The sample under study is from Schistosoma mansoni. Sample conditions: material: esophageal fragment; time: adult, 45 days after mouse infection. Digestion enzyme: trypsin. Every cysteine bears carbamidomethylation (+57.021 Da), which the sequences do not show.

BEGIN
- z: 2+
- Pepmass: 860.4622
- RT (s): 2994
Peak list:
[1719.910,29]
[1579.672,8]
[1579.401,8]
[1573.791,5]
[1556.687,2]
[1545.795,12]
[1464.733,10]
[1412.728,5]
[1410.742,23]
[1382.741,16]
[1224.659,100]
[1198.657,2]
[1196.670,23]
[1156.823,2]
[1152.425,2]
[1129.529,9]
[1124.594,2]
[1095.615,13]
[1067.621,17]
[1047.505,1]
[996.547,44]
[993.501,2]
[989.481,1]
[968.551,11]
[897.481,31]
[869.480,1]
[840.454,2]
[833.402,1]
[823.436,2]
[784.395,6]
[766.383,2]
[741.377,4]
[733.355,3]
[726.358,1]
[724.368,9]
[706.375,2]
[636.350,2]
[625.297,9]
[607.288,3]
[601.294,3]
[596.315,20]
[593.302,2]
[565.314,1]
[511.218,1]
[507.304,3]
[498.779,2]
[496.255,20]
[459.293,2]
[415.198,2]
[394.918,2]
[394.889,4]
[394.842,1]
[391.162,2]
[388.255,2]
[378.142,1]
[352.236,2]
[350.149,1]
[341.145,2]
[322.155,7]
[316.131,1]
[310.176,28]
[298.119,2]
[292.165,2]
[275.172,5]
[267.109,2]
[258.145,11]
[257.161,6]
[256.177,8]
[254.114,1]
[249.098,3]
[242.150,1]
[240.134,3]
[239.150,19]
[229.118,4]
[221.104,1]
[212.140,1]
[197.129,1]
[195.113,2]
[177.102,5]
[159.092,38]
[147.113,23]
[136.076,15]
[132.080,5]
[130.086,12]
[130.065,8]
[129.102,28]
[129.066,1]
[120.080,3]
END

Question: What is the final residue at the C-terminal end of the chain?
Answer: K, lysine.

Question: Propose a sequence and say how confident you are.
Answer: {"VRPAGDSTLVVEWYK": "very likely, 90%"}

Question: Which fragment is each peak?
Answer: AG internal (129.066); y1-H2O (129.102); y1-NH3 (130.086); imm. Y (136.076); y1 (147.113); imm. W (159.092); VE internal (229.118); b2-NH3 (239.150); b2 (256.177); y2-H2O (292.165); EW-H2O internal (298.119); y2 (310.176); EW internal (316.131); WY-CO internal (322.155); PAGD internal (341.145); WY internal (350.149); VEW internal (415.198); y3 (496.255); b10++ (498.779); b6 (596.315); y4-H2O (607.288); y4 (625.297); y5 (724.368); b8-H2O (766.383); b8 (784.395); y6 (823.436); a9 (869.480); b9 (897.481); a10 (968.551); b10 (996.547); a11 (1067.621); b11 (1095.615); y9 (1124.594); a12 (1196.670); b12 (1224.659); a13 (1382.741); b13 (1410.742); y13 (1464.733); b14 (1573.791); prec (1719.910)
Further peaks fit a co-eluting peptide: KIQHEIEDAEERADQAEQALQK, charge 3, m/z 860.43; its peaks: y2 (275.172); y3 (388.255); y4 (459.293); b4 (507.304); b5 (636.350); b8 (993.501)